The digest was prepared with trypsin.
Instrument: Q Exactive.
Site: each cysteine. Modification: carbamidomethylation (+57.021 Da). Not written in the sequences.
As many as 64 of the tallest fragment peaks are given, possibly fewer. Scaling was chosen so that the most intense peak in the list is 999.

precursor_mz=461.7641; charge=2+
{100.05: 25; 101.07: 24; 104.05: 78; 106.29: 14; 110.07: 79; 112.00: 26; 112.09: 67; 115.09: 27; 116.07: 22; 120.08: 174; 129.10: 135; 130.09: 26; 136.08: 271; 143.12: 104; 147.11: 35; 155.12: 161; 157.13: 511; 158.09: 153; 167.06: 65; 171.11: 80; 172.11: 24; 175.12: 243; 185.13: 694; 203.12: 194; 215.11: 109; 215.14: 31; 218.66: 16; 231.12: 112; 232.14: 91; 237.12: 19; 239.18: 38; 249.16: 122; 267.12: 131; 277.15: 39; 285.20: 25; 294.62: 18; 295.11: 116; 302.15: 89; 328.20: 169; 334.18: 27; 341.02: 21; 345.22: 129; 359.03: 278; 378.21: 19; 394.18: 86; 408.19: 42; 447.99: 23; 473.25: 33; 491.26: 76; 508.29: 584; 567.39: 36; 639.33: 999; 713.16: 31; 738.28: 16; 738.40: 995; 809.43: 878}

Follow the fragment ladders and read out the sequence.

Neutral precursor mass: 921.514 Da, from m/z 461.7641 at charge 2+.

y ions: C-terminus first, starting mass water plus a proton (19.018):
y1 175.12: +156.10 = R
y2 232.14: +57.02 = G
y3 345.22: +113.08 = L/I
y4 508.29: +163.07 = Y
y5 639.33: +131.04 = M
y6 738.40: +99.07 = V
y7 809.43: +71.03 = A
End of the y ladder to MH+: 113.09 = L/I

Match = IAVMYLGR, mass (calc.) = 921.511 Da. These steps cannot tell L from I.

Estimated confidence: 99%
Peak labels: 175.12 -> y1 | 232.14 -> y2 | 345.22 -> y3 | 508.29 -> y4 | 639.33 -> y5 | 738.40 -> y6 | 809.43 -> y7 | 185.13 -> b2 | 158.09 -> y1-NH3 | 215.11 -> y2-NH3 | 328.20 -> y3-NH3 | 491.26 -> y4-NH3 | 157.13 -> a2 | 143.12 -> int. AV-CO | 171.11 -> int. AV | 203.12 -> int. VM-CO | 231.12 -> int. VM | 249.16 -> int. YL-CO | 267.12 -> int. MY-CO | 277.15 -> int. YL | 295.11 -> int. MY | 302.15 -> int. AVM | 334.18 -> int. YLG | 394.18 -> int. VMY | 408.19 -> int. MYL | 104.05 -> immonium M | 112.09 -> immonium R-NH3 | 136.08 -> immonium Y